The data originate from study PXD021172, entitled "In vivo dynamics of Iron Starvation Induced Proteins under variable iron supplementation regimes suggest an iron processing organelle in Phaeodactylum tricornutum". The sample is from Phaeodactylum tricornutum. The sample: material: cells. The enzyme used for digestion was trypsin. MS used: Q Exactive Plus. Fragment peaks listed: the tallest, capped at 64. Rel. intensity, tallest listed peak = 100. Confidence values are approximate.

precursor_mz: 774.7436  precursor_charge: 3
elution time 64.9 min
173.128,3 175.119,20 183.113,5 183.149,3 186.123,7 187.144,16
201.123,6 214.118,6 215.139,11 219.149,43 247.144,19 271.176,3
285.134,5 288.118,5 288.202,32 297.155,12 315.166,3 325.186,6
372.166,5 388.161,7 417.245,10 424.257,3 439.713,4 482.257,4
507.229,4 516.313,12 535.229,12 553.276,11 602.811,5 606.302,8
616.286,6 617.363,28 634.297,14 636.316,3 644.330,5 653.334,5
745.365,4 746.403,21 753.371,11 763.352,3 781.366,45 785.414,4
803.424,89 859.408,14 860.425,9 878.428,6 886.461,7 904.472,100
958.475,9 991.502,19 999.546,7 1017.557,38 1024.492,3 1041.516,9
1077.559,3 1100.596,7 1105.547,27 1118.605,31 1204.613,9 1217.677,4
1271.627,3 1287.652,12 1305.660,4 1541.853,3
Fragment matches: y8 904.472; y7 803.424; b6 781.366; a2 219.149; y9 1017.557; y2 288.202; y10 1118.605; y5 617.363; b9 1105.547; y6 746.403; y1 175.119; b2 247.144; b8 991.502; internal TL-CO 187.144; b5 634.297; internal NVT-H2O 297.155; y4 516.313; b11-H2O 1287.652; internal YSHF 535.229; b9++ 553.276; internal TL 215.139; a6 753.371; y3 417.245; b10 1204.613; a5 606.302; internal YSH 388.161; y10-H2O 1100.596; internal NV-CO 186.123; y9-H2O 999.546; y8-H2O 886.461; internal PIN 325.186; b5-H2O 616.286; internal NV 214.118; internal VT 201.123; internal HF 285.134; internal SHF 372.166; b10++ 602.811; internal TGE 288.118; b11-H2O++ 644.330; internal VT-H2O 183.113; b11++ 653.334; y7-H2O 785.414; y11 1217.677; b11 1305.660; b7++ 439.713; internal NVT 315.166; y2-NH3 271.176; b6-H2O 763.352; internal VT-CO 173.128; y14 1541.853; internal PINV 424.257
Assignment: FVYSHFPINVTLTGETVEIR
Certainty: 99%
Modifications: none
Formula: C108H164N26O31
Theoretical neutral mass: 2321.2056 Da
Precursor mass error: +1.5 ppm
Share of listed intensity explained: 91%
Bonds covered: 16 of 19
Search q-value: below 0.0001
Protein match: Large ribosomal subunit protein uL6 alpha-beta domain-containing protein (PHATRDRAFT_19025, B7FUB2)
Protein positions: 109-128
Protein's organism: Phaeodactylum tricornutum
Measured neutral mass: 2321.209 Da